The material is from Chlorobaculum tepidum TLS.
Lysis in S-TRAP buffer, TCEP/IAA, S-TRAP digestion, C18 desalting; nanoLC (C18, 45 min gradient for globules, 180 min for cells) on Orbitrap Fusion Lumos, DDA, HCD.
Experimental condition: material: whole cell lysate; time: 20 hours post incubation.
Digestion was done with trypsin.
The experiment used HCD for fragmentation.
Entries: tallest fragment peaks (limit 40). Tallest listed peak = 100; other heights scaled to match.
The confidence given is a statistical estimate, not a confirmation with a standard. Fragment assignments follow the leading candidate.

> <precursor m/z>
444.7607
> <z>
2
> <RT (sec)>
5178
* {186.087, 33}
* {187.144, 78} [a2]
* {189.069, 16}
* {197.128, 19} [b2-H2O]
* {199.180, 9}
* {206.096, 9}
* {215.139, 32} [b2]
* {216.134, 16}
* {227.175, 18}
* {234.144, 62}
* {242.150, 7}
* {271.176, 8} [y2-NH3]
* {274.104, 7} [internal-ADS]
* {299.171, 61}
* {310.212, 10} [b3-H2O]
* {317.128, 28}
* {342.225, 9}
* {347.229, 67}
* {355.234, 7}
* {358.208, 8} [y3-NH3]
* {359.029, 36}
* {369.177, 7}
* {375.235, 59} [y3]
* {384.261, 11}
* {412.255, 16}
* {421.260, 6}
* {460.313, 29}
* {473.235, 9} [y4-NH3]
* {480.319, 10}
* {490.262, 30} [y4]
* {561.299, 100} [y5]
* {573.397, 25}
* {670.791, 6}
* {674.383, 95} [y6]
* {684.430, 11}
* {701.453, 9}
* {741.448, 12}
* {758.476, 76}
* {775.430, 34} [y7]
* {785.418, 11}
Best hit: LTIADSIR (0.99)
Modified residues: none
Calculated mass: 887.5076 Da
Precursor error: -0.9 ppm
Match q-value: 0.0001
Protein: Lysine--tRNA ligase (lysS, Q8KCM7)
Protein positions: 336-343
Taxon: Chlorobaculum tepidum
Measured neutral mass: 887.507 Da
Order not fixed by the main ion series: S6-R8
Further peaks fit a co-eluting peptide: MGQLILSK/2 at m/z 445.26, with b2 189.069, y2 234.144, b3 317.128, y3 347.229, y4 460.313, y5 573.397, y6 701.453, y7 758.476